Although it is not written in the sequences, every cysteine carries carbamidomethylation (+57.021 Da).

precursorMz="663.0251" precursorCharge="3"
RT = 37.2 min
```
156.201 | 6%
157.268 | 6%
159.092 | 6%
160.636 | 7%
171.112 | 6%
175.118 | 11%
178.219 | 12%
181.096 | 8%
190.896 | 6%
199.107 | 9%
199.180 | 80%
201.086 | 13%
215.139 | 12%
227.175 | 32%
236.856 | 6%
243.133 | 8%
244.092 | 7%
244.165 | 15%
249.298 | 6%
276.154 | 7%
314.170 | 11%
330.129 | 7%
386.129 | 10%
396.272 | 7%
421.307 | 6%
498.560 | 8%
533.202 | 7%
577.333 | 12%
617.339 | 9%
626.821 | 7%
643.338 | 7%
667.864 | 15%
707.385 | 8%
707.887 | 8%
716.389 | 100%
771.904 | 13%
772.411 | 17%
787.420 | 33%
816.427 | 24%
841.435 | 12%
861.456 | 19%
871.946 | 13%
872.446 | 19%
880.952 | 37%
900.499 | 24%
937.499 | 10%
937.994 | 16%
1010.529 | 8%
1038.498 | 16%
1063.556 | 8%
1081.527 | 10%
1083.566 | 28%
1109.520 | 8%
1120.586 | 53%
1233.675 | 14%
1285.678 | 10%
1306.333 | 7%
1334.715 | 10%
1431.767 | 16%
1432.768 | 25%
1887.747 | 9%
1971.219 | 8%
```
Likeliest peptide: ILEAEPTIGYIHRAFEK, confident, 99%
Elemental formula: C92H143N23O26
Precursor error: -2.0 ppm
Bond coverage: 11 of 16
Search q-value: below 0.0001
Protein match: NADH-quinone oxidoreductase subunit D (nuoD, A5FKI7)
Location: 54-70
Species: Flavobacterium johnsoniae
Observed mass: 1986.053 Da
Ions assigned: 276.154 = y2, 787.420 = y6, 900.499 = y7, 1063.556 = y8, 1120.586 = y9, 1233.675 = y10, 617.339 = y10 2+, 1334.715 = y11, 667.864 = y11 2+, 1431.767 = y12, 716.389 = y12 2+, 816.427 = y14 2+, 880.952 = y15 2+, 937.499 = y16 2+, 227.175 = b2, 707.385 = y12-H2O 2+, 771.904 = y13-H2O 2+, 871.946 = y15-H2O 2+, 872.446 = y15-NH3 2+, 199.180 = a2, 171.112 = int. IG, 181.096 = int. PT-H2O, 199.107 = int. PT, 201.086 = int. EA, 215.139 = int. TI, 243.133 = int. LE, 314.170 = int. LEA, 330.129 = int. EAE, 707.887 = y12-H2O 2+ 13C, 772.411 = y13-H2O 2+ 13C, 937.994 = y16 2+ 13C, 1432.768 = y12 13C

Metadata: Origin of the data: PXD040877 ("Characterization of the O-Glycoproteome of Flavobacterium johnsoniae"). The sample is from Flavobacterium johnsoniae UW101. Sample details: strain: UW101; extract: SDS-PAGE gel bands, trypsin digest. The protease here was trypsin. Mass spectrometer: Orbitrap Fusion Lumos.